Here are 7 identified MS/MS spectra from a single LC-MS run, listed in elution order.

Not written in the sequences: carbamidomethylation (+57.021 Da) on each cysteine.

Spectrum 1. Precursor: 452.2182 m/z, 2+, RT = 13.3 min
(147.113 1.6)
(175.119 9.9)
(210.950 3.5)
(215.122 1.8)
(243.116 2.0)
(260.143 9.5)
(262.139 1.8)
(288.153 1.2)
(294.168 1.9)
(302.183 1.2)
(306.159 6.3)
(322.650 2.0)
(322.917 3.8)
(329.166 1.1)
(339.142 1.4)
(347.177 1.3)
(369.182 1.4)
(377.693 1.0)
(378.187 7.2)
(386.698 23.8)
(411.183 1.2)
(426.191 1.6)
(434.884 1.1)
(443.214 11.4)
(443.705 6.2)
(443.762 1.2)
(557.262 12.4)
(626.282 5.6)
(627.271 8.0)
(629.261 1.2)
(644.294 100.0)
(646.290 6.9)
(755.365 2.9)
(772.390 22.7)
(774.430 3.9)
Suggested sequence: MKSNHMR
Reliability: 0.99
Elemental formula: C35H62N14O10S2; Precursor mass error: +0.4 ppm; Bond coverage: 6 of 6; Taxon: Homo sapiens
Annotation:
175.119 y1
243.116 b2-17
260.143 b2
306.159 y2
322.650 y5^2
329.166 b3-18
339.142 int. SNH
347.177 b3
377.693 y6-18^2
378.187 y6-17^2
386.698 y6^2
426.191 y3-17
443.214 y3
443.705 prec-17^2
557.262 y4
626.282 y5-18
627.271 y5-17
644.294 y5
755.365 y6-17
772.390 y6

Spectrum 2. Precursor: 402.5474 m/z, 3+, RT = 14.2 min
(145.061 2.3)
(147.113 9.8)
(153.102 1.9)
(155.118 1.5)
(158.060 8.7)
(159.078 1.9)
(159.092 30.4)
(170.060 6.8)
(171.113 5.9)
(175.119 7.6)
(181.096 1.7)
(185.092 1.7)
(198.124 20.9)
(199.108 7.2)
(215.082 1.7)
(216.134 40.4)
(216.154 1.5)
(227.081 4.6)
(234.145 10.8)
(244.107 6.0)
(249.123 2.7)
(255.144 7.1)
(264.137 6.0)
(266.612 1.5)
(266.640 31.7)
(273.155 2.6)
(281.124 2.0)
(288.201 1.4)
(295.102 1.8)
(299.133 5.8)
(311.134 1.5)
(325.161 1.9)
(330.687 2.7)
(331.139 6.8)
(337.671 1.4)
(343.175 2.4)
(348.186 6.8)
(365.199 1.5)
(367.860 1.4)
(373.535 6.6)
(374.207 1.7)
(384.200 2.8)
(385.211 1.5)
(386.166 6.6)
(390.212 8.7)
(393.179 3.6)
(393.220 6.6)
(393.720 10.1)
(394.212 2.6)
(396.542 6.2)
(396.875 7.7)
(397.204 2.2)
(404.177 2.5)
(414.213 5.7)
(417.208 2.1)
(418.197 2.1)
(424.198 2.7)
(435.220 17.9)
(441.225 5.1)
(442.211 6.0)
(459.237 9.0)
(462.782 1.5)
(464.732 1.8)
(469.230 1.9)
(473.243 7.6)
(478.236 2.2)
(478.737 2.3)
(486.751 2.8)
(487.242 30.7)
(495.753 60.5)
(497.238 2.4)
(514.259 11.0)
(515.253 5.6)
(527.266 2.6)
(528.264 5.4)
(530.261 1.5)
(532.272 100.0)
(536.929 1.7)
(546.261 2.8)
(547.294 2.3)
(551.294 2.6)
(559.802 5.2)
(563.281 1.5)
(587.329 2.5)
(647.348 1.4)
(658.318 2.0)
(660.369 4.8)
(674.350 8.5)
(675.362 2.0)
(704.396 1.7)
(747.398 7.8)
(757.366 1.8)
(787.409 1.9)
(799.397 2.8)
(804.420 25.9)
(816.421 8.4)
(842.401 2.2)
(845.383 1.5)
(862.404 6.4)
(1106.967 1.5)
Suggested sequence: SKWGSKPSNSK
Reliability: 0.99
Elemental formula: C52H84N16O17; Precursor mass error: +0.3 ppm; Bond coverage: 10 of 10; Taxon: Homo sapiens
Annotation:
145.061 int. GS
147.113 y1
159.092 imm W
185.092 int. PS
198.124 b2-18
199.108 b2-17
216.134 b2
234.145 y2
244.107 int. WG
255.144 int. GSK-18
266.640 y5^2
273.155 int. GSK
281.124 int. PSN-18
299.133 int. PSN
330.687 y6^2
331.139 int. WGS
348.186 y3
365.199 y7-18^2
373.535 y10^3
374.207 y7^2
384.200 b3-18
386.166 int. PSNS
396.542 prec-18^3
396.875 prec-17^3
417.208 y4-18
418.197 y4-17
435.220 y4
441.225 b4-18
442.211 b4-17
459.237 b4
478.236 b9-17^2
478.737 b9-17^2 iso1
486.751 b9^2
487.242 y9-17^2
495.753 y9^2
514.259 y5-18
530.261 b10^2
532.272 y5
559.802 y10^2
660.369 y6
747.398 y7
804.420 y8

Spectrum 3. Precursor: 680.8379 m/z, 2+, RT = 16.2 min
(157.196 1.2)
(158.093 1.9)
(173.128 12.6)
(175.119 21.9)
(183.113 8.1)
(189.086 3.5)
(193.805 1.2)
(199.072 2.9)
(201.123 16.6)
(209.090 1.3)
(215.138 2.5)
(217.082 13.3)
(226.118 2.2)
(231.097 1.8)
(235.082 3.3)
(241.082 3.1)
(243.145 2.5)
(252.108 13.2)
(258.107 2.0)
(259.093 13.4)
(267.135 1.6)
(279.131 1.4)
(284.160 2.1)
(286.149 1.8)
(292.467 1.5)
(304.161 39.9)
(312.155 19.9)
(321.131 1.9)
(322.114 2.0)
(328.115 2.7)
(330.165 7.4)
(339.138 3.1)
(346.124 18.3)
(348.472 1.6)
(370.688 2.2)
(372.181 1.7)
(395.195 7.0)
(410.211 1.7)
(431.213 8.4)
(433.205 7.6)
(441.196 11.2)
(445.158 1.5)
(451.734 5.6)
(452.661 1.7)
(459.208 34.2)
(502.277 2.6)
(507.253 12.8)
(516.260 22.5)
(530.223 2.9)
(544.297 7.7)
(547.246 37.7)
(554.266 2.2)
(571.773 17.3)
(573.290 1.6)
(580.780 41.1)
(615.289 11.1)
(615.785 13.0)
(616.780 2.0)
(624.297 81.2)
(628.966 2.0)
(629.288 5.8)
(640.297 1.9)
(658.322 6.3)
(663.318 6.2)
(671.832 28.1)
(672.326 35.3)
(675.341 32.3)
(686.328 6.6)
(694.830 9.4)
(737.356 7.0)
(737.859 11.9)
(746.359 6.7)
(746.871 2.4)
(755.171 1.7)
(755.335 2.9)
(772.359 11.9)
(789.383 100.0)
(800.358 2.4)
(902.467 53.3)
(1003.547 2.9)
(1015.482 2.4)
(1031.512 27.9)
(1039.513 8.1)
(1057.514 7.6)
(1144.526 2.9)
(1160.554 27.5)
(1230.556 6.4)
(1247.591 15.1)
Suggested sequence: LSQ[Deamidated]EINKNEER
Reliability: 0.99
Elemental formula: C55H93N17O23; Precursor mass error: -1.3 ppm; Bond coverage: 10 of 10; Taxon: Homo sapiens
Annotation:
158.093 y1-17
173.128 a2
175.119 y1
183.113 b2-18
189.086 int. SQ[Deamidated]-28
199.072 int. SQ[Deamidated]-18
201.123 b2
217.082 int. SQ[Deamidated]
231.097 int. Q[Deamidated]E-28
241.082 int. Q[Deamidated]E-18
243.145 int. NK
259.093 int. Q[Deamidated]E
286.149 y2-18
304.161 y2
312.155 b3-18
328.115 int. SQ[Deamidated]E-18
330.165 b3
346.124 int. SQ[Deamidated]E
395.195 y6^2
431.213 a4
433.205 y3
441.196 b4-18
451.734 y7^2
459.208 b4
507.253 y8-18^2
516.260 y8^2
530.223 y4-17
547.246 y4
571.773 y9-18^2
580.780 y9^2
615.289 y10-18^2
615.785 y10-17^2
624.297 y10^2
671.832 prec-18^2
672.326 prec-17^2
675.341 y5
686.328 b6
772.359 y6-17
789.383 y6
902.467 y7
1031.512 y8
1039.513 b9-18
1057.514 b9
1160.554 y9
1230.556 y10-17
1247.591 y10

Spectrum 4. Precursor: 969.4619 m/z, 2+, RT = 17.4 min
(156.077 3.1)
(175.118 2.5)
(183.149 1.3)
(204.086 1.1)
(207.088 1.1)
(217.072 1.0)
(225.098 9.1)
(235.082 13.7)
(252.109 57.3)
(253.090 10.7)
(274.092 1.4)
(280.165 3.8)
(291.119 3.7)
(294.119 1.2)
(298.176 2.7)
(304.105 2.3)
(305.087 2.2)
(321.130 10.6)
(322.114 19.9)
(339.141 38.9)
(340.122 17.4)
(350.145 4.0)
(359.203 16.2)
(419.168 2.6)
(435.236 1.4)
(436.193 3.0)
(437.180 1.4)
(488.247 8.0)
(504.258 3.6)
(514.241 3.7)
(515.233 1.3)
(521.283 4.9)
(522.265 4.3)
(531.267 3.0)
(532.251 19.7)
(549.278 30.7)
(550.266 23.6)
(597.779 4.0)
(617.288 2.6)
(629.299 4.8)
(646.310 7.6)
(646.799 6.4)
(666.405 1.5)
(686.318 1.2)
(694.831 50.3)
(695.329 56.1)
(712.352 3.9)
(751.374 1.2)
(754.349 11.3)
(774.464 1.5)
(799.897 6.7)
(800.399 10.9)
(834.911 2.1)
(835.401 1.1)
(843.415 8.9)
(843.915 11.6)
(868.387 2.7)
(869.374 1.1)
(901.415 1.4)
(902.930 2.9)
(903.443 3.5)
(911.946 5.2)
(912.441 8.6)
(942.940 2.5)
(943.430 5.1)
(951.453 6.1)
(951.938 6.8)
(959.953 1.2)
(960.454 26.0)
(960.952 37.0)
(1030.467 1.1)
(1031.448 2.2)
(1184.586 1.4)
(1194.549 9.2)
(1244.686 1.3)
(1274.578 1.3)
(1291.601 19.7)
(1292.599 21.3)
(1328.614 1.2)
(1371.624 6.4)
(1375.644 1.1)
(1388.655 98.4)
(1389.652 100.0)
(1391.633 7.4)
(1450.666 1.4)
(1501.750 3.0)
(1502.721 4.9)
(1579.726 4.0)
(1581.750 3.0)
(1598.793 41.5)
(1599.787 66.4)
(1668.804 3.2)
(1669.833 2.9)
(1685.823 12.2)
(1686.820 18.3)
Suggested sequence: NHSPLPPPQTNHEEPSR via the M+1 peak
Reliability: 0.90
Elemental formula: C82H125N27O28; Bond coverage: 13 of 16; Taxon: Homo sapiens
Annotation:
175.118 y1
207.088 int. HS-18
225.098 int. HS
235.082 b2-17
252.109 b2
280.165 int. SPL-18
298.176 int. SPL
321.130 b3-18
322.114 b3-17
339.141 b3
359.203 y3
419.168 b4-17
435.236 int. HSPL
436.193 b4
488.247 y4
521.283 a5
531.267 b5-18
532.251 b5-17
549.278 b5
597.779 y10^2
617.288 y5
629.299 b6-17
646.310 y11^2
686.318 y12-17^2
694.831 y12^2
695.329 y12^2 iso1
751.374 y13^2
754.349 y6
799.897 y14^2
800.399 y14^2 iso1
843.415 y15^2
843.915 y15^2 iso1
868.387 y7
911.946 y16^2
912.441 y16^2 iso1
959.953 prec-18^2
960.454 prec-17^2
960.952 prec-17^2 iso1
1194.549 y10
1274.578 y11-17
1291.601 y11
1292.599 y11 iso1
1371.624 y12-17
1388.655 y12
1389.652 y12 iso1
1501.750 y13
1598.793 y14
1599.787 y14 iso1
1668.804 y15-17
1685.823 y15
1686.820 y15 iso1

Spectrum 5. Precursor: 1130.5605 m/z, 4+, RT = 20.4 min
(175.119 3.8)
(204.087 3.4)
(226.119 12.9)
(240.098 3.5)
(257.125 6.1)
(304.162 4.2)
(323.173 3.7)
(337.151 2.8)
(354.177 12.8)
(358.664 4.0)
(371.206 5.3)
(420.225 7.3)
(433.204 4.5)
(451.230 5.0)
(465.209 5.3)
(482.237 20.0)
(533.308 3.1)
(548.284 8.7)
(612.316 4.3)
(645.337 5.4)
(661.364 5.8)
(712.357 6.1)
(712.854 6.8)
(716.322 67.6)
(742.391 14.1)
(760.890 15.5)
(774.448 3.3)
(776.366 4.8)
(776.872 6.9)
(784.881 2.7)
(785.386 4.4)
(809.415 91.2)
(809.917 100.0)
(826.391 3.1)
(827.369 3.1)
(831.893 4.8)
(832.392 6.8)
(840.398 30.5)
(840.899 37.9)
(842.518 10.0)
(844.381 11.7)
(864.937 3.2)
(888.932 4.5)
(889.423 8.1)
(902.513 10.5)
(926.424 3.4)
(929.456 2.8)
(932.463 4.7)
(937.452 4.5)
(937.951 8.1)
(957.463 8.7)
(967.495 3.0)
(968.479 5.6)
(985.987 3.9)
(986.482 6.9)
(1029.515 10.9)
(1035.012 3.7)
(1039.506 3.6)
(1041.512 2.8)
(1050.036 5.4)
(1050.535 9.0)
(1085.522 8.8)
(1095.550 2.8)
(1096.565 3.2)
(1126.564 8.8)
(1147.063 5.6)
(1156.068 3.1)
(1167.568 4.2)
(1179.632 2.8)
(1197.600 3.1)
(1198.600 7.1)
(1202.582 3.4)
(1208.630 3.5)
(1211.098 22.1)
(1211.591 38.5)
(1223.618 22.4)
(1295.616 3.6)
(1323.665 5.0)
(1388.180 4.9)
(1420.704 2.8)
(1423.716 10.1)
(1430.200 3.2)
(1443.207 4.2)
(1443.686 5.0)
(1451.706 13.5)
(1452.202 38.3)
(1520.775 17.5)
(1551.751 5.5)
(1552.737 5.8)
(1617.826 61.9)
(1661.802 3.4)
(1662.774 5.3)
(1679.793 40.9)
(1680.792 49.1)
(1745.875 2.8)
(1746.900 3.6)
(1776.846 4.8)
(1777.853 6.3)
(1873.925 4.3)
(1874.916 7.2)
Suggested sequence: VTYSSNHHLQQQQQPPPPPQQPQQQPPPQLQLQPGEEER
Reliability: 0.99
Elemental formula: C196H300N60O64; Precursor mass error: +1.4 ppm; Bond coverage: 24 of 38; Taxon: Homo sapiens
Annotation:
175.119 y1
226.119 int. QP
257.125 int. QQ
304.162 y2
323.173 int. QPP
354.177 int. QQP
358.664 y6^2
420.225 int. QPPP
433.204 y3
451.230 int. QQPP
482.237 int. QQQP
533.308 int. PPPQL
548.284 int. PPPQQ
645.337 int. PPPPQQ
661.364 int. PPPQLQ
712.357 y12^2
712.854 y12^2 iso1
716.322 y6
760.890 y13^2
776.366 b13^2
776.872 b13^2 iso1
809.415 y14^2
809.917 y14^2 iso1
831.893 b14-17^2
832.392 b14-17^2 iso1
840.398 b14^2
840.899 b14^2 iso1
844.381 y7
864.937 y15-17^2
888.932 b15^2
926.424 b8
937.452 b16^2
937.951 b16^2 iso1
957.463 y8
985.987 b17^2
986.482 b17^2 iso1
1039.506 b9
1041.512 y18-17^2
1050.036 y18^2
1050.535 y18^2 iso1
1085.522 y9
1147.063 b20^2
1167.568 b10
1198.600 y10
1202.582 b21-17^2
1211.098 b21^2
1211.591 b21^2 iso1
1295.616 b11
1323.665 b23^2
1420.704 y25^2
1423.716 y12
1443.207 b25-17^2
1451.706 b25^2
1452.202 b25^2 iso1
1520.775 y13
1551.751 b13
1617.826 y14
1661.802 b14-18
1662.774 b14-17
1679.793 b14
1680.792 b14 iso1
1745.875 y15
1776.846 b15
1777.853 b15 iso1
1873.925 b16
1874.916 b16 iso1

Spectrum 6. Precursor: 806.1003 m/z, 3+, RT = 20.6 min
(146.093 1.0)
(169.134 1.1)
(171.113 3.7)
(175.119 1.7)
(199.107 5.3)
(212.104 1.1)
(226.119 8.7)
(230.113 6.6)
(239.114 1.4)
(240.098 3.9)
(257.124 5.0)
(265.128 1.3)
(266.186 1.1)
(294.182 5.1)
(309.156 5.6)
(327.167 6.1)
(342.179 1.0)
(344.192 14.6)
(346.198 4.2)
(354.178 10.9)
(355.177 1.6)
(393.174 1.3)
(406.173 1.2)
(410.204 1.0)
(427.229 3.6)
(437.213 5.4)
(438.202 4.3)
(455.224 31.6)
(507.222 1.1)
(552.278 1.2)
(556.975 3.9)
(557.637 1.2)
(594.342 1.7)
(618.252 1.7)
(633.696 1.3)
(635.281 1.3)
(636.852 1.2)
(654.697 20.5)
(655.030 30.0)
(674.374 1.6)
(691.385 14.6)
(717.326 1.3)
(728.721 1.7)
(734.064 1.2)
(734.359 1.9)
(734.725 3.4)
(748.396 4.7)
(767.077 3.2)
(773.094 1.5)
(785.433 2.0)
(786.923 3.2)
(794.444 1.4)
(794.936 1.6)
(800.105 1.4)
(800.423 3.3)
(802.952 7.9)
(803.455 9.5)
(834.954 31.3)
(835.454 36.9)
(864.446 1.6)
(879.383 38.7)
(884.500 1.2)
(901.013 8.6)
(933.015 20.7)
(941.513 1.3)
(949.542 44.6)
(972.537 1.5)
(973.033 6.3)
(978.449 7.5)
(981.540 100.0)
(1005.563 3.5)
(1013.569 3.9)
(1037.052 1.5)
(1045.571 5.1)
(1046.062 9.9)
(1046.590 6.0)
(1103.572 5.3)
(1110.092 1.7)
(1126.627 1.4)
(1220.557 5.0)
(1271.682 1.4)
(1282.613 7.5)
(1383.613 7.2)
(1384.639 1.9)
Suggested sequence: TPQQPPVPPQRPM[Oxidation]AALPPPPAGR
Reliability: 0.90
Elemental formula: C108H174N32O29S; Precursor mass error: -2.3 ppm; Bond coverage: 7 of 22; Taxon: Homo sapiens
Annotation:
171.113 a2
175.119 y1
199.107 b2
226.119 int. PQ
257.124 int. QQ
294.182 int. PPV
309.156 b3-18
327.167 b3
346.198 y7^2
354.178 int. PQQ
427.229 a4
437.213 b4-18
438.202 b4-17
455.224 b4
552.278 b5
691.385 y7
748.396 b7
800.105 prec-18^3
800.423 prec-17^3
802.952 y16-64^2
803.455 y16-64^2 iso1
834.954 y16^2
835.454 y16^2 iso1
901.013 y18-64^2
933.015 y18^2
949.542 y19-64^2
973.033 y19-17^2
981.540 y19^2
1013.569 y20-64^2
1037.052 y20-17^2
1045.571 y20^2

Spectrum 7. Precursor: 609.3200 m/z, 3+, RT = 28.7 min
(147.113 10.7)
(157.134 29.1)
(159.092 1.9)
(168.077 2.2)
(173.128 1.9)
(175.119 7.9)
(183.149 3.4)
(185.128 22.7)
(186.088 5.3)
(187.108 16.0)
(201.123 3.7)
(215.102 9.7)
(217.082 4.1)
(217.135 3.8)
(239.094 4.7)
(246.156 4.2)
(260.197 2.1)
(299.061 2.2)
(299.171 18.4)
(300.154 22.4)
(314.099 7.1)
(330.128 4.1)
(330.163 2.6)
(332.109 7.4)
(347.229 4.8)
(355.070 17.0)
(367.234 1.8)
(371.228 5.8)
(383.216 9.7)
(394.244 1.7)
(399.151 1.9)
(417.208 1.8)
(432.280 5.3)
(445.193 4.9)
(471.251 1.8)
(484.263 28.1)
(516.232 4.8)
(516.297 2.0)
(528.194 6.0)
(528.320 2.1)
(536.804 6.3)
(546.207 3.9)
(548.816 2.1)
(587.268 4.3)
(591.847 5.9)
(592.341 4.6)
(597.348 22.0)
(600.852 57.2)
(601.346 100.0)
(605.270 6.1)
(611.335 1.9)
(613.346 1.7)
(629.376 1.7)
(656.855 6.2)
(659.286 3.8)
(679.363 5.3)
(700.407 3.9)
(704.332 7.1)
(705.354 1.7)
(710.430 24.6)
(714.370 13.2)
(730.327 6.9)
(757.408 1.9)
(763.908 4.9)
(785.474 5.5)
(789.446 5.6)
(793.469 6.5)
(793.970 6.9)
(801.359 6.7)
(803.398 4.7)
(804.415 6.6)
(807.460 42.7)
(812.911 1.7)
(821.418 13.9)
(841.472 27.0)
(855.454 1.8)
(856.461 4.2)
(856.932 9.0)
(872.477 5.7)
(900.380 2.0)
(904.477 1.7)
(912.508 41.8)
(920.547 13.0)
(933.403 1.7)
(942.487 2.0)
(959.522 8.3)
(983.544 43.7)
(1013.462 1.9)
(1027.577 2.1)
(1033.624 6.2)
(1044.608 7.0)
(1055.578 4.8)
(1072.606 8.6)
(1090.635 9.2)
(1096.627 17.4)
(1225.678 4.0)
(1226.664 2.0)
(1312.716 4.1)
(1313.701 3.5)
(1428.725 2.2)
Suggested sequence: LADVDSELAAMLLTHAR
Reliability: 0.99
Elemental formula: C78H132N22O26S; Precursor mass error: -1.2 ppm; Bond coverage: 16 of 16; Taxon: Homo sapiens
Annotation:
157.134 a2
175.119 y1
185.128 b2
187.108 int. DV-28
215.102 int. DV
217.082 int. SE
246.156 y2
300.154 b3
314.099 int. DSE-18
330.128 int. DVD
332.109 int. DSE
383.216 y3
445.193 int. DSEL
484.263 y4
548.816 y10^2
597.348 y5
613.346 y11^2
656.855 y12^2
705.354 y13-18^2
710.430 y6
714.370 y13^2
730.327 b7
763.908 y14^2
812.911 y15-17^2
821.418 y15^2
841.472 y7
856.932 y16^2
912.508 y8
983.544 y9
1096.627 y10
1225.678 y11
1312.716 y12

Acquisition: Origin (species): Homo sapiens. The sample: strain: HEK293T; material: virus-like particles; genotype: GAG-unrelated bait (control). The protease used was trypsin. Fragmentation was done with HCD.